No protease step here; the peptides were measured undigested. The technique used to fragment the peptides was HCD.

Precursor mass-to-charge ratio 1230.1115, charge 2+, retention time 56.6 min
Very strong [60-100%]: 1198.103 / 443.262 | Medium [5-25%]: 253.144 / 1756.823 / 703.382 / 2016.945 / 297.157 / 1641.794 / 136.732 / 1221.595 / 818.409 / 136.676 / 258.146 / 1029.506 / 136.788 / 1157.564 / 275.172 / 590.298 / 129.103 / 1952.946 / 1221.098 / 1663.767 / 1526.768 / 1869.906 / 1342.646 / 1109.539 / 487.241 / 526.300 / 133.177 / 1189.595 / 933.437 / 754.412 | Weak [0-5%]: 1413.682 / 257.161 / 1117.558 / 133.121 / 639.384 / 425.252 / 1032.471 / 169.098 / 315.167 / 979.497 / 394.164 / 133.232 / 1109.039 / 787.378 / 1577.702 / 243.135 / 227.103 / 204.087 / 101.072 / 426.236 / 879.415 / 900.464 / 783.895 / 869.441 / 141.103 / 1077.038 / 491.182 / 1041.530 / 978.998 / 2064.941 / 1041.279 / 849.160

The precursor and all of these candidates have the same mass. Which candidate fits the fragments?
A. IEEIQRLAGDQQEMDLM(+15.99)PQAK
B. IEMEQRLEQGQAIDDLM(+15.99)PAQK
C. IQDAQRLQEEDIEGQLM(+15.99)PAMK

Result: B, IEMEQRLEQGQAIDDLM(+15.99)PAQK. Ion types: b and y; matched: 11 for A, 21 for B and 1 for C.

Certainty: high
Fragment ions:
* 1198.103 = precursor-CH4SO²⁺
* 443.262 = y4
* 1756.823 = b15
* 703.382 = y6
* 2016.945 = b17
* 297.157 = internal PAQ
* 1641.794 = b14
* 1221.595 = precursor-NH3²⁺
* 818.409 = y7
* 258.146 = y2-NH3
* 1029.506 = b8
* 1157.564 = b9
* 275.172 = y2
* 590.298 = y5
* 129.103 = y1-H2O
* 1952.946 = b17-CH4SO
* 1221.098 = precursor-H2O²⁺
* 1526.768 = b13
* 1869.906 = b16
* 1342.646 = b11
* 1109.539 = y19²⁺+i
* 526.300 = y5-CH4SO
* 933.437 = y8
* 754.412 = y7-CH4SO
* 1413.682 = b12
* 257.161 = y2-H2O
* 1117.558 = y10
* 639.384 = y6-CH4SO
* 425.252 = y4-H2O
* 169.098 = internal PA
* 979.497 = y17²⁺+i
* 1109.039 = y19²⁺
* 787.378 = b6
* 243.135 = b2
* 101.072 = imm. Q
* 426.236 = y4-NH3
* 900.464 = b7
* 869.441 = y8-CH4SO
* 141.103 = internal PA-CO
* 1077.038 = y19-CH4SO²⁺
* 491.182 = internal DDLM(+15.99)
* 978.998 = y17²⁺